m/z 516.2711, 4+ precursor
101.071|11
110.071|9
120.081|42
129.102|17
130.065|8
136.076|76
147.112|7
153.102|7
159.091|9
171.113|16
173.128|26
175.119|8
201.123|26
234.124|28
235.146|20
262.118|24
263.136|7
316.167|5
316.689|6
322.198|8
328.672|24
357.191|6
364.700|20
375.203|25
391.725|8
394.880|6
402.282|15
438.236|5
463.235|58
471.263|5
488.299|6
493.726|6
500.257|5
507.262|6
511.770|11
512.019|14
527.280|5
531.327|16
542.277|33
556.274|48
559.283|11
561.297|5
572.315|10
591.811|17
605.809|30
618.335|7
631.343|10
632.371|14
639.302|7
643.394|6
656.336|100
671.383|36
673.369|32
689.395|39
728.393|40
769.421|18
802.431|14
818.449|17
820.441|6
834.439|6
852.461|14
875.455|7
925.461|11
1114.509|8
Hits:
1. ARIFQGHDWVYGTEVRK, probability 0.50
2. ARLFQGHDWVYGTEVRK, probability 0.50
Precursor neutral mass: 2061.055 Da
Ion assignments (first sequence): immonium Q (101.071), immonium H (110.071), immonium F (120.081), y1-H2O+ (129.102), immonium Y (136.076), y1+ (147.112), immonium W (159.091), y5++ (316.689), y3+ (402.282), b8++ (463.235), b4+ (488.299), precursor-H2O++++ (511.770), precursor-NH3++++ (512.019), y4+ (531.327), b9++ (556.274), b10++ (605.809), y5+ (632.371), y6-H2O+ (671.383), b6+ (673.369), y6+ (689.395), y7-H2O+ (834.439), y7+ (852.461), b8+ (925.461)
Probably co-isolated: TVNRTVFPNLQEK/3 at m/z 515.95, with b2+ (201.123), b5+ (572.315), y5+ (631.343), y6+ (728.393), b7+ (818.449), y7+ (875.455)

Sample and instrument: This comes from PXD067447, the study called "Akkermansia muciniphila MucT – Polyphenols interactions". The sample was obtained from Akkermansia muciniphila ATCC BAA-835. Sample details: strain: MucT (ATCC BAA-835); material: cells; medium: basal medium; treatment: vehicle control; time: 12 h. The peptides result from digestion with trypsin. Acquisition details: instrument Orbitrap Exploris 480, fragmentation HCD.